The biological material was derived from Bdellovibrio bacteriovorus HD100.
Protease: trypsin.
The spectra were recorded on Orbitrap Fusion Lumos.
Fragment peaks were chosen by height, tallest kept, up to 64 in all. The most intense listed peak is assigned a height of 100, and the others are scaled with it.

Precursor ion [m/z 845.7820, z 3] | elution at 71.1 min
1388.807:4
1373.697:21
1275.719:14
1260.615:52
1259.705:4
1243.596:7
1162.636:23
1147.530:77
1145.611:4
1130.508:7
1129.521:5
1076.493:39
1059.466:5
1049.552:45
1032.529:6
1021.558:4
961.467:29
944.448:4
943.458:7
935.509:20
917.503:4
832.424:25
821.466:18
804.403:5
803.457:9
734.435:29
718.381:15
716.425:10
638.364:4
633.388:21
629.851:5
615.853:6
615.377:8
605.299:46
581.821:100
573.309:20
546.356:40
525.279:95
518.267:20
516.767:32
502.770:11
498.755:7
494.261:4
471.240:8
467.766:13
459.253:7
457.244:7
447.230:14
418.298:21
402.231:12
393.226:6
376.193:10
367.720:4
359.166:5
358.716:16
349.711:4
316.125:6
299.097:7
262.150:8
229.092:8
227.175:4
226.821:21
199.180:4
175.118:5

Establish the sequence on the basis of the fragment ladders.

A neutral mass of 2534.324 Da follows from the precursor at m/z 845.7820 with charge 3+.

Beginning at water plus a proton (19.018), read the y ions from the C-terminus:
y1 175.118: +156.100 = R
y2 262.150: +87.032 = S
y3 376.193: +114.043 = N
y4 447.230: +71.037 = A
y5 518.267: +71.037 = A
y6 605.299: +87.032 = S
y7 718.381: +113.082 = L/I
y8 832.424: +114.043 = N
y9 961.467: +129.043 = E
y10 1076.493: +115.026 = D
y11 1147.530: +71.037 = A
y12 1260.615: +113.085 = L/I
y13 1373.697: +113.082 = L/I
Between the last y ion and the whole peptide (MH+): 1161.63 = a gap, not read here

b ladder (N-terminus first), start = proton (1.007):
b1 418.298: +417.291 = L/I with the terminal +304.21
b2 546.356: +128.058 = Q
b3 633.388: +87.032 = S
b4 734.435: +101.047 = T
b5 821.466: +87.031 = S
b6 935.509: +114.043 = N
b7 1049.552: +114.043 = N
b8 1162.636: +113.084 = L/I
b9 1275.719: +113.083 = L/I
b10 1388.807: +113.088 = L/I

Peptide: [TMTpro]-LQSTSNNLLIADENLSAANSR | calculated mass: 2534.326 Da. The mass differences alone cannot distinguish L from I.

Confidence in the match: 99%
Fragment matches: 175.118: y1, 199.180: internal-LL-CO, 227.175: internal-LL, 229.092: internal-NN, 262.150: y2, 316.125: internal-SNN, 359.166: y3-NH3, 376.193: y3, 418.298: b1, 447.230: y4, 518.267: y5, 546.356: b2, 605.299: y6, 615.377: b3-H2O, 633.388: b3, 716.425: b4-H2O, 718.381: y7, 734.435: b4, 803.457: b5-H2O, 821.466: b5, 832.424: y8, 917.503: b6-H2O, 935.509: b6, 943.458: y9-H2O, 944.448: y9-NH3, 961.467: y9, 1021.558: a7, 1032.529: b7-NH3, 1049.552: b7, 1059.466: y10-NH3, 1076.493: y10, 1129.521: y11-H2O, 1130.508: y11-NH3, 1145.611: b8-NH3, 1147.530: y11, 1162.636: b8, 1243.596: y12-NH3, 1260.615: y12, 1275.719: b9, 1373.697: y13, 1388.807: b10